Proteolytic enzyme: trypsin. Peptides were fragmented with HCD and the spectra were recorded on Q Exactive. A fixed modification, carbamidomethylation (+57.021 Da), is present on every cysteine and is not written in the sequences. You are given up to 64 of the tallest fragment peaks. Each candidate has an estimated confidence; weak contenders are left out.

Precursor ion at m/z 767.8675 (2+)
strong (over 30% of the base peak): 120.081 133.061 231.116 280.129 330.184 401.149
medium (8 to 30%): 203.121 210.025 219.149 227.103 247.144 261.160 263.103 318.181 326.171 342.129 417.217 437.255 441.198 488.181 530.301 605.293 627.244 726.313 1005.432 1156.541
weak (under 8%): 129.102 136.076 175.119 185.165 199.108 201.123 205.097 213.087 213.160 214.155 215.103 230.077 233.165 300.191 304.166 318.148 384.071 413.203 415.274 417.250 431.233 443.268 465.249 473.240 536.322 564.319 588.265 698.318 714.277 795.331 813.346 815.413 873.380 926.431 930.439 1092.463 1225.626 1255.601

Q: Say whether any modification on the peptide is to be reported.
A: No modifications to list.

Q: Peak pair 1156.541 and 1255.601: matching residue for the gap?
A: The gap is 99.060, which matches valine (V), residue mass 99.068.

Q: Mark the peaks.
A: 133.061 -> y(1) +N, 280.129 -> y(2) +F, 605.293 -> y(5) +PEV, 1005.432 -> y(9), 1092.463 -> y(10) +S, 231.116 -> b(2) +MV, 330.184 -> b(3) +V, 443.268 -> b(4) +I, 530.301 -> b(5) +S, 815.413 -> b(8) +PGM, 930.439 -> b(9) +D, 1156.541 -> b(11) +PE, 1255.601 -> b(12) +V, 263.103 -> y(2)-NH3, 588.265 -> y(5)-NH3, 203.121 -> a(2), 415.274 -> a(4), 185.165 -> internal VI-CO, 199.108 -> internal PE-CO, 201.123 -> internal IS, 213.087 -> internal DP, 213.160 -> internal VI, 219.149 -> internal VF-CO, 227.103 -> internal PE, 247.144 -> internal VF, 300.191 -> internal VIS, 326.171 -> internal PEV, 342.129 -> internal DPE, 401.149 -> internal PGMD, 441.198 -> internal DPEV, 473.240 -> internal PEVF, 627.244 -> internal PGMDPE, 120.081 -> imm. F

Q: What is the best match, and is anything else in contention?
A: MVVISPGMDPEVFN (high)